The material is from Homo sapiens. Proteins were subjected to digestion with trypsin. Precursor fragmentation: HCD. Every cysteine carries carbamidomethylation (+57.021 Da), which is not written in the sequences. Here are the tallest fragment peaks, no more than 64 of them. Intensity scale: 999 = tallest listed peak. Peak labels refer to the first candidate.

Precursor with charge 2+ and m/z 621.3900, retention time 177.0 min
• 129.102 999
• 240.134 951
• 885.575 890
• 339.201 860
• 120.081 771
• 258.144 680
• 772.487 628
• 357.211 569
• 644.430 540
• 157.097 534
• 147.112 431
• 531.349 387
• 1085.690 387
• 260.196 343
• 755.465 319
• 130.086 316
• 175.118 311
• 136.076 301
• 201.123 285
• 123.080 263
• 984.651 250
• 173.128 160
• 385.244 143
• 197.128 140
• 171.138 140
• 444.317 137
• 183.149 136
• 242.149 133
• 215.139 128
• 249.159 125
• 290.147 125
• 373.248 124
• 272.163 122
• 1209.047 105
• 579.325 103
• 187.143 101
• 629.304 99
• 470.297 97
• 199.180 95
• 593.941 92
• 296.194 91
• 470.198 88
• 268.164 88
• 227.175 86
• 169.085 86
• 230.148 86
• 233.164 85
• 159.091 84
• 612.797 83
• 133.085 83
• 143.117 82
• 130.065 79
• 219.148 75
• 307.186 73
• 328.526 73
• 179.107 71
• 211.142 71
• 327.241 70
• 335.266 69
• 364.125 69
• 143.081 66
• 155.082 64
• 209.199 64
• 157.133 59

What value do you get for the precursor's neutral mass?
Computed: 1240.765 Da. Method: (m/z − 1.00728) × 2.

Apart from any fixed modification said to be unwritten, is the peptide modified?
Yes, specifically carbamylation on the N-terminus.

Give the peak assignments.
y1 147.112, y2 260.196, y4 444.317, y5 531.349, y6 644.430, y7 772.487, y8 885.575, y9 984.651, y10 1085.690, b1 157.097, b2 258.144, b3 357.211, b4 470.297, y1-NH3 130.086, y7-NH3 755.465, b2-H2O 240.134, b3-H2O 339.201, a1 129.102, a2 230.148, internal TV-CO 173.128, internal LL-CO 199.180, internal TV 201.123, internal LL 227.175, internal LQ 242.149, internal LSAL 385.244

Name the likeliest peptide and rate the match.
* [+43.0058]-ITVLQLSALLK: 0.99

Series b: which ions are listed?
b1, b2, b3 and b4.

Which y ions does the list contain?
y1, y2, y4, y5, y6, y7, y8, y9 and y10.